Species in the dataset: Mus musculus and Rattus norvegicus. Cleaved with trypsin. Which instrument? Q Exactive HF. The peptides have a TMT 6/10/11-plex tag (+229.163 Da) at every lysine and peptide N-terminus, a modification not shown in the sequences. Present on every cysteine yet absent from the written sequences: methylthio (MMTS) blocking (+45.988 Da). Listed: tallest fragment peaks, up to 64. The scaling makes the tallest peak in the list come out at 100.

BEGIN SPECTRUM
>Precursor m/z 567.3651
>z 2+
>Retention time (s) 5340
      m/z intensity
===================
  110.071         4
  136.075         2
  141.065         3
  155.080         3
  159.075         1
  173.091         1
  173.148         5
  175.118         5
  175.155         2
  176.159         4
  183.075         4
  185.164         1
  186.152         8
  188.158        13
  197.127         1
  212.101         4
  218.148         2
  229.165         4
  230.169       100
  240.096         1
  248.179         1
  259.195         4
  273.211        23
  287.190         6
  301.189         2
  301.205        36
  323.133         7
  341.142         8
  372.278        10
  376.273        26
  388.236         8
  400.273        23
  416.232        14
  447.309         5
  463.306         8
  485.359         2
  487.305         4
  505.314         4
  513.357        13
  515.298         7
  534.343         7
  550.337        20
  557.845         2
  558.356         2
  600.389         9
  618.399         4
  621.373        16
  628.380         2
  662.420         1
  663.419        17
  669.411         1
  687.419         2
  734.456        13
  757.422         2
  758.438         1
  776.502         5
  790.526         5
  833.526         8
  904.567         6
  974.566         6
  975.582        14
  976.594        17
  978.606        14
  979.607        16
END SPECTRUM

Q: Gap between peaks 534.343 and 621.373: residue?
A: The two peaks differ by 87.030; this matches serine (S), residue mass 87.032.

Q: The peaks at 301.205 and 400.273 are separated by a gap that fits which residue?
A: Taking the difference yields 99.068, in agreement with valine (V), residue mass 99.068.

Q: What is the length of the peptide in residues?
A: It has 7 residues.

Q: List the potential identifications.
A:
  AVLSSAK, 0.99

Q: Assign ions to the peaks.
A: 376.273 -> y1; 447.309 -> y2; 534.343 -> y3; 621.373 -> y4; 734.456 -> y5; 833.526 -> y6; 301.205 -> b1; 400.273 -> b2; 513.357 -> b3; 600.389 -> b4; 687.419 -> b5; 669.411 -> b5-H2O; 273.211 -> a1; 372.278 -> a2; 485.359 -> a3; 558.356 -> prec-H2O++; 230.169 -> whole tag

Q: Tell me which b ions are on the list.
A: b1, b2, b3, b4 and b5.

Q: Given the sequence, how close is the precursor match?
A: Error -5.7 ppm vs. calculated m/z 567.3684.

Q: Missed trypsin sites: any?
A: No missed sites.

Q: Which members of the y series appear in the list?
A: y1, y2, y3, y4, y5 and y6.